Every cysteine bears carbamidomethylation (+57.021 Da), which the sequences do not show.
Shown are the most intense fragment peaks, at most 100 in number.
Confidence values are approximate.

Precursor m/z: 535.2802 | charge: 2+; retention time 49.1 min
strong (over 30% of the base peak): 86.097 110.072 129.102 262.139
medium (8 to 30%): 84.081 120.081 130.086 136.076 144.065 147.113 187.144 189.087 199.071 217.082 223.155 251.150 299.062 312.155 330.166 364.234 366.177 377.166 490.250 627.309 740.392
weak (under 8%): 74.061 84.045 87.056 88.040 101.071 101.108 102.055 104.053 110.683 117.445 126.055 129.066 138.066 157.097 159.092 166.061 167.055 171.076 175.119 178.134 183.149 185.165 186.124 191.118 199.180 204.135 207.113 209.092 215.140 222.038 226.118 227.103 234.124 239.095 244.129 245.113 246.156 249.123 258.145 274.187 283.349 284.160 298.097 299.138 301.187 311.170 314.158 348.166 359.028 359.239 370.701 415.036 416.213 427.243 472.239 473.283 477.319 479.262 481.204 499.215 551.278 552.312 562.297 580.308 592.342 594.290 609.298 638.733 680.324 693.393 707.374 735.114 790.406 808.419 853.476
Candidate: DTILHIDDK
Chance of being right: 0.99
Close rivals: none
Mods: none | Theoretical neutral mass: 1068.5451 Da | Precursor error: +0.7 ppm | Cleavages seen: 7 of 8 | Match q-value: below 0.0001 | Protein's organism: Dicentrarchus labrax
Marked peaks:
- T immonium, 74.06
- K-NH3 immonium, 84.08
- L/I immonium, 86.10
- a1, 88.04
- K immonium, 101.11
- H immonium, 110.07
- y1-H2O, 129.10
- y1-NH3, 130.09
- y1, 147.11
- internal TI-CO, 187.14
- a2, 189.09
- b2-H2O, 199.07
- internal TI, 215.14
- b2, 217.08
- internal LH-CO, 223.16
- y2-H2O, 244.13
- y2-NH3, 245.11
- internal LH, 251.15
- y2, 262.14
- b3-H2O, 312.16
- y5++, 314.16
- b3, 330.17
- internal ILH, 364.23
- internal HID, 366.18
- y6++, 370.70
- y3, 377.17
- y7++, 427.24
- y4-H2O, 472.24
- internal ILHI, 477.32
- internal LHID, 479.26
- internal HIDD, 481.20
- y4, 490.25
- a5, 552.31
- b5-H2O, 562.30
- b5, 580.31
- y5-H2O, 609.30
- y5, 627.31
- b6, 693.39
- y6, 740.39
- b7-H2O, 790.41
- b7, 808.42
- y7, 853.48

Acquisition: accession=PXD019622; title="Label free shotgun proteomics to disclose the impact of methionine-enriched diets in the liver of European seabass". Sample origin: Dicentrarchus labrax. Conditions of this sample: material: liver; time: 85 days of feeding. Digestion enzyme: trypsin. Acquisition instrument: Q Exactive.